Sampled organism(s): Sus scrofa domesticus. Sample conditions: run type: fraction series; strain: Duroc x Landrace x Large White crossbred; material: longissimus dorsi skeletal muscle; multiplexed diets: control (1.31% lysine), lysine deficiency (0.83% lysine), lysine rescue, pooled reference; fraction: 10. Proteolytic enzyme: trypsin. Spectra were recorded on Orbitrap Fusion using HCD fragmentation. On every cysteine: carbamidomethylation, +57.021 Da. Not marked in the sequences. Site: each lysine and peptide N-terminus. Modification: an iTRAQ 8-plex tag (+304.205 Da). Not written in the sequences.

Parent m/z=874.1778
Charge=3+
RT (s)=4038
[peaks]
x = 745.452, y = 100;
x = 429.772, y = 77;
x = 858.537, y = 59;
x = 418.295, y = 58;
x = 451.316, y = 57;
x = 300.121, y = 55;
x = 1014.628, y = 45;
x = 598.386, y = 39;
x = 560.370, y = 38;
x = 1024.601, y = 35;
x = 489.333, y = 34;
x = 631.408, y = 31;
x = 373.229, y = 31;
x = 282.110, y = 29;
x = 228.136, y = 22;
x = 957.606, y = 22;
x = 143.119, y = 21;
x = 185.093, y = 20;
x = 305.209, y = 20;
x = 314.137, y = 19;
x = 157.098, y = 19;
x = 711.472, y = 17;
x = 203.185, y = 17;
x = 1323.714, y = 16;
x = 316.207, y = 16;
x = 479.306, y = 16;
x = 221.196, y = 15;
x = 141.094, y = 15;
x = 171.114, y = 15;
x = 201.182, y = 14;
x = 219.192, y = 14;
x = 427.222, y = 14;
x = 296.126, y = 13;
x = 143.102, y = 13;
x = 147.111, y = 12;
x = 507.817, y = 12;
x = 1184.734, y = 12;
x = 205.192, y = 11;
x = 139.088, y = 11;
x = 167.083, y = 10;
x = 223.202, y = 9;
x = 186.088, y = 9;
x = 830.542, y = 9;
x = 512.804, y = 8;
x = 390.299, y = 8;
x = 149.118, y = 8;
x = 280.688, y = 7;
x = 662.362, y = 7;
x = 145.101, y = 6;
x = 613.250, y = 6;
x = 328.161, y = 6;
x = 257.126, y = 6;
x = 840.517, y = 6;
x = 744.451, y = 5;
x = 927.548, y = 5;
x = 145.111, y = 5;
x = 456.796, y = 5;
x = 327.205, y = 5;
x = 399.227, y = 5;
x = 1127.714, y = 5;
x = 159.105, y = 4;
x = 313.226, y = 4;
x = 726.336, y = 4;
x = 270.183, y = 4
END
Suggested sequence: IAAANLVGIGLPSDPSELFK (99%)
Chemical formula: C106[13C]14H198N28[15N]2O34
Calculated mass: 2619.5097 Da
Explained intensity: 71%
Bond coverage: 17 of 19
Observed mass: 2619.512 Da
Stretches of unproven order: P12-D14
Fragment matches: 143.119 (int(GI-CO)) | 157.098 (int(VG)) | 167.083 (int(PS-H2O)) | 171.114 (int(GI)) | 185.093 (int(PS)) | 186.088 (int(AN)) | 228.136 (int(NL)) | 257.126 (int(AAN)) | 270.183 (int(LVG)) | 282.110 (int(PSD-H2O)) | 296.126 (int(PSE-H2O)) | 300.121 (int(PSD)) | 314.137 (int(PSE)) | 327.205 (int(NLV)) | 328.161 (int(AAAN)) | 390.299 (a1) | 418.295 (b1) | 427.222 (int(PSEL)) | 451.316 (y1) | 489.333 (b2) | 512.804 (y6++) | 560.370 (b3) | 598.386 (y2) | 613.250 (int(PSDPSE)) | 631.408 (b4) | 662.362 (y9++) | 711.472 (y3) | 745.452 (b5) | 830.542 (a6) | 840.517 (y4) | 858.537 (b6) | 927.548 (y5) | 957.606 (b7) | 1014.628 (b8) | 1024.601 (y6) | 1127.714 (b9) | 1184.734 (b10) | 1323.714 (y9)